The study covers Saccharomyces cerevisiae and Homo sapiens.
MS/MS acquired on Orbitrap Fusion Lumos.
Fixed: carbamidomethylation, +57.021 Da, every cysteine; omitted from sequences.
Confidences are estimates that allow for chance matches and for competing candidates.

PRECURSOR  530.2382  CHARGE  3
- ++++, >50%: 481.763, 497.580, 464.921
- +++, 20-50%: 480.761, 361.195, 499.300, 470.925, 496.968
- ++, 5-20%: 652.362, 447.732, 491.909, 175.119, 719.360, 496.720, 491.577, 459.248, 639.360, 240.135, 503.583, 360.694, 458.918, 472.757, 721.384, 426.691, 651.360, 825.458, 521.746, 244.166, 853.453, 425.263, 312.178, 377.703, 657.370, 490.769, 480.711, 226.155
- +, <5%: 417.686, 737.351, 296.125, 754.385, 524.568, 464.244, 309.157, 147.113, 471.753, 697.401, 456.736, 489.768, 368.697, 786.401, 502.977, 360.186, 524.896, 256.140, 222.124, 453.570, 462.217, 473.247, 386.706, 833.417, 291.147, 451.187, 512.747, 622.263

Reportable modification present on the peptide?
Yes, modified as follows: phosphorylation on S4 and phosphorylation on S8.

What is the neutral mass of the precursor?
Neutral mass = 3 × (m/z − 1.00728) = 1587.693 Da.

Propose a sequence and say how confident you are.
- RERS(ph)KDAS(ph)PINR (prob. 99%)

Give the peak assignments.
y1 (175.119); y4 (499.300); b5 (737.351); b6²⁺ (426.691); b7²⁺ (462.217); b4-H3PO4²⁺ (256.140); b4-H2O²⁺ (296.125); b6-H3PO4²⁺ (377.703); b6-H2O²⁺ (417.686); b8-H3PO4²⁺ (496.720); p-H3PO4³⁺ (497.580); p-NH3³⁺ (524.568); p-NH3³⁺ isotope (524.896)

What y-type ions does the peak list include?
y1 and y4.

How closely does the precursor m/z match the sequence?
The calculated m/z is 530.2379, so the error is +0.5 ppm.